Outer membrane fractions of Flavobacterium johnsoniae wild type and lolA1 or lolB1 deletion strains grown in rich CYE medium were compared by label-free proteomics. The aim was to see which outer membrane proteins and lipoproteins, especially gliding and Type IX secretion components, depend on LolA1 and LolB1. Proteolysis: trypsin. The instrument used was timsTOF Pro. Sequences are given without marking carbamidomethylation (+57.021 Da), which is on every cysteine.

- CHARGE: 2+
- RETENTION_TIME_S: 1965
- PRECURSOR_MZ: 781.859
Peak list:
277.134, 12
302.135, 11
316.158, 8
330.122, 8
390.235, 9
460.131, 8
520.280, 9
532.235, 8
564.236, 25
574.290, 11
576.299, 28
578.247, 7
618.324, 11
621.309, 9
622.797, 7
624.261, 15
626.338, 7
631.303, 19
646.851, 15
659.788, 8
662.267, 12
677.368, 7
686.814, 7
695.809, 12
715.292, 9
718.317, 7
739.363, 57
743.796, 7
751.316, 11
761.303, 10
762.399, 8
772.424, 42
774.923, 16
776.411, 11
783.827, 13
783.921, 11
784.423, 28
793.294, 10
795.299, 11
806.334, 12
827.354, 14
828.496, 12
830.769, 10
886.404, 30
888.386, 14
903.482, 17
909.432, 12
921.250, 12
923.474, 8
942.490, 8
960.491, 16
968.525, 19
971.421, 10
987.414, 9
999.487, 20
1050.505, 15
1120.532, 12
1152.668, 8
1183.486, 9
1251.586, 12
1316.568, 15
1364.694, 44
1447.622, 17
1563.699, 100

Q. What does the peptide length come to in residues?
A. Residues: 14.

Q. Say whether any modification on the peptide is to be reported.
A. Yes. The peptide carries the following: oxidation on M7.

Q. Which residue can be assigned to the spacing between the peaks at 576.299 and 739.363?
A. A difference of 163.064 is observed; it matches tyrosine (Y), residue mass 163.063.

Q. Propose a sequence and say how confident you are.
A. TAEFDIM[Oxidation]YGEGVSK
Match confidence: confident

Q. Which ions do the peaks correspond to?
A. 302.14 -> b3, 390.24 -> y4, 564.24 -> b5, 576.30 -> y6, 631.30 -> y11++, 686.81 -> y12-H2O++, 695.81 -> y12++, 739.36 -> y7, 806.33 -> b7-H2O, 886.40 -> y8, 987.41 -> b8, 999.49 -> y9, 1050.51 -> y10-CH4SO

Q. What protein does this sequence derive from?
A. Protein RecA (recA, A0A1J7CBC5), residues 259 to 272.

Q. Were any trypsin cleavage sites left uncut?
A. Zero missed sites.

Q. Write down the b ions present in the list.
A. b3, b5 and b8.